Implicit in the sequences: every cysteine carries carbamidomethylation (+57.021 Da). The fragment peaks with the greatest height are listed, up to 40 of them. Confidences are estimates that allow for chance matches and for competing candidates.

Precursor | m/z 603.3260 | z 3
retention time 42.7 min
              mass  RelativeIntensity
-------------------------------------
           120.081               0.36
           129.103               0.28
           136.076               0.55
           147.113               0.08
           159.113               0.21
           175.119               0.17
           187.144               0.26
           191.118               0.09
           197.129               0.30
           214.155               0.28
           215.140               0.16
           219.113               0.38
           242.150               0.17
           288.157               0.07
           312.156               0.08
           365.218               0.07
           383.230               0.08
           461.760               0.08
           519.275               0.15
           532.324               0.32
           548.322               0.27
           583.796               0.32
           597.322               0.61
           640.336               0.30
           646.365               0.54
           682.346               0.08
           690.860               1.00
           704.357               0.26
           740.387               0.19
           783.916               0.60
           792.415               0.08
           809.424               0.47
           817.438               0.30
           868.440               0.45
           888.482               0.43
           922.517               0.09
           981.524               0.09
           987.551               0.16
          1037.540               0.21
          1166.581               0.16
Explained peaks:
690.86  y12(2+)
597.32  precursor-H2O(3+)
783.92  y14(2+)
136.08  immonium Y
809.42  y7
868.44  b8-H2O
583.80  y10(2+)
640.34  y11(2+)
214.16  a2
1037.54  y9
740.39  y13(2+)
242.15  b2
1166.58  y10
519.28  y9(2+)
922.52  y8
981.52  b9-H2O
792.42  y7-NH3
312.16  b3-NH3
147.11  y1
682.35  y12-NH3(2+)
461.76  y8(2+)
Assignment: QLSVTLEDLYNGVTKK
Certainty: 0.90
Mods: none
Theoretical neutral mass: 1806.9727 Da
Share of listed intensity explained: 56%
Backbone bonds with an ion: 9 of 15
Protein match: DnaJ homolog subfamily A member 4 (DNAJA4, Q8WW22)
Protein positions: 111-126
Stretches of unproven order: Q1-L2, Y10-K15

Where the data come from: The sample derives from Homo sapiens. The data were collected using HCD fragmentation.